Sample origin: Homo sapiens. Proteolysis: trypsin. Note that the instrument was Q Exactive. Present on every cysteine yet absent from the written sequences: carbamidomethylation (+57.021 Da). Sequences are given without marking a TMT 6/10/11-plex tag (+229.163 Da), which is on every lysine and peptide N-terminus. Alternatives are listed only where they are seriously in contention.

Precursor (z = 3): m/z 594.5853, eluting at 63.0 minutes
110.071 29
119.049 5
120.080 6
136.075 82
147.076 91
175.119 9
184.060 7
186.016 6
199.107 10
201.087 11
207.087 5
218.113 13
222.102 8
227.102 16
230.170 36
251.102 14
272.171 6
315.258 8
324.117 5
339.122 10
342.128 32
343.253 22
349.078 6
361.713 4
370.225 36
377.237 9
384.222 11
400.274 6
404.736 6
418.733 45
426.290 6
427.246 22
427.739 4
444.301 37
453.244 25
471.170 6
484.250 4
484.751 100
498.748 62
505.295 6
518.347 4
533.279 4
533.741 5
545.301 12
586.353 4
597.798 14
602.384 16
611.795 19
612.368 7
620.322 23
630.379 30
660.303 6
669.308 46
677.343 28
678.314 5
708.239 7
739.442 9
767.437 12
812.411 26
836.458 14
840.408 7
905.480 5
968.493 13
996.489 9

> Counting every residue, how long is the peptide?
The peptide is 12 residues long.

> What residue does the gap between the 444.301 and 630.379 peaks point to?
The interval measures 186.078 and matches tryptophan (W), residue mass 186.079.

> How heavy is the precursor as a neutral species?
The expression (m/z − 1.00728) × 3 evaluates to 1780.734 Da.

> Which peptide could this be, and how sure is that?
1. LTWHS(ph)CPEDEAQ: very high, 99%

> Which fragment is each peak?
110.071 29 imm(H)
119.049 5 ?
120.080 6 ?
136.075 82 ?
147.076 91 y1
175.119 9 ?
184.060 7 ?
186.016 6 ?
199.107 10 int. PE-CO
201.087 11 y2-NH3
207.087 5 ?
218.113 13 y2
222.102 8 ?
227.102 16 int. PE
230.170 36 tag ion
251.102 14 ?
272.171 6 ?
315.258 8 a1
324.117 5 int. PED-H2O
339.122 10 ?
342.128 32 int. PED
343.253 22 b1
349.078 6 ?
361.713 4 ?
370.225 36 ?
377.237 9 ?
384.222 11 b4++
400.274 6 ?
404.736 6 ?
418.733 45 b5-H3PO4++
426.290 6 b2-H2O
427.246 22 ?
427.739 4 ?
444.301 37 b2
453.244 25 ?
471.170 6 int. PEDE
484.250 4 ?
484.751 100 ?
498.748 62 b6-H3PO4++
505.295 6 ?
518.347 4 ?
533.279 4 ?
533.741 5 ?
545.301 12 ?
586.353 4 ?
597.798 14 ?
602.384 16 a3
611.795 19 b8-H3PO4++
612.368 7 b3-H2O
620.322 23 ?
630.379 30 b3
660.303 6 ?
669.308 46 b9-H3PO4++
677.343 28 ?
678.314 5 ?
708.239 7 ?
739.442 9 a4
767.437 12 b4
812.411 26 ?
836.458 14 b5-H3PO4
840.408 7 ?
905.480 5 ?
968.493 13 ?
996.489 9 b6-H3PO4

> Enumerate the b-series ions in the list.
b1, b2, b3 and b4.

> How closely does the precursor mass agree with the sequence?
We calculate m/z 594.5850, so the error is +0.6 ppm.

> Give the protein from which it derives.
Chromobox protein homolog 3 (CBX3, Q13185), residues 172 to 183.